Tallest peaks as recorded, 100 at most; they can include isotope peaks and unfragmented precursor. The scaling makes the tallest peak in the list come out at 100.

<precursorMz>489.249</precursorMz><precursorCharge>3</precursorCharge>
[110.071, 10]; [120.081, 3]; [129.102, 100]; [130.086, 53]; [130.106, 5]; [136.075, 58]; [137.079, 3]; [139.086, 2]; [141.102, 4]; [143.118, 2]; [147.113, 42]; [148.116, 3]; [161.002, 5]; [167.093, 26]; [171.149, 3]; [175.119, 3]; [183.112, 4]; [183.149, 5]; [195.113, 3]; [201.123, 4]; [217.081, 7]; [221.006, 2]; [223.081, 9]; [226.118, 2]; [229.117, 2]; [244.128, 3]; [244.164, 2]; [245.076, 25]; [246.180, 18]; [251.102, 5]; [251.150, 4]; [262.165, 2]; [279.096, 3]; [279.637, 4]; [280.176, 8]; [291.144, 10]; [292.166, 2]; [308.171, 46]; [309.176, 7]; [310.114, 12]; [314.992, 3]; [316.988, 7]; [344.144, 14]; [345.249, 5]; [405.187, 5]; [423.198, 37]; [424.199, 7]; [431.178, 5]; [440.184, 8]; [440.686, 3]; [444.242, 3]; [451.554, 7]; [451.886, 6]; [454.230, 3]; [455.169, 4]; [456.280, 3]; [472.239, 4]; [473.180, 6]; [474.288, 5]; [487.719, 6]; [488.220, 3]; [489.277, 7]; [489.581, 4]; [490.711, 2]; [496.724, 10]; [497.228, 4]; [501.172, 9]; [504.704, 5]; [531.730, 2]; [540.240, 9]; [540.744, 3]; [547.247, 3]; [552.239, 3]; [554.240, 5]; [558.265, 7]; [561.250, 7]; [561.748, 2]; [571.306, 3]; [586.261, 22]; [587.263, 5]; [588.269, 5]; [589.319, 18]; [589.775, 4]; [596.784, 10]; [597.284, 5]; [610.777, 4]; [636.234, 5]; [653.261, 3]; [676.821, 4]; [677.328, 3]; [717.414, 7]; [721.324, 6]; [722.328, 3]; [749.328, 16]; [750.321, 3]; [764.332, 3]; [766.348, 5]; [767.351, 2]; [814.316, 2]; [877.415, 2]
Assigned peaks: 147.113 [y1 +K], 246.180 [y2 +V], 345.249 [y3 +V], 474.288 [y4 +E], 676.821 [y11++], 451.554 [y11+++], 129.102 [y1-H2O], 130.086 [y1-NH3], 456.280 [y4-H2O], 120.081 [imm(F)], 130.106 [y1-H2O 13C], 148.116 [y1 13C], 451.886 [y11+++ 13C], 677.328 [y11++ 13C]
Possible peptides:
1. IAQFEQQM[+15.9949]EVVK, 90%
Calculated monoisotopic mass: 1464.7283 Da
Intensity explained: 29%
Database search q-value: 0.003
Organism: Escherichia coli
Observed mass: 1464.725 Da

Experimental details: Derived from Escherichia coli. Proteins were proteolysed with trypsin. MS/MS on Q Exactive, fragmentation by HCD.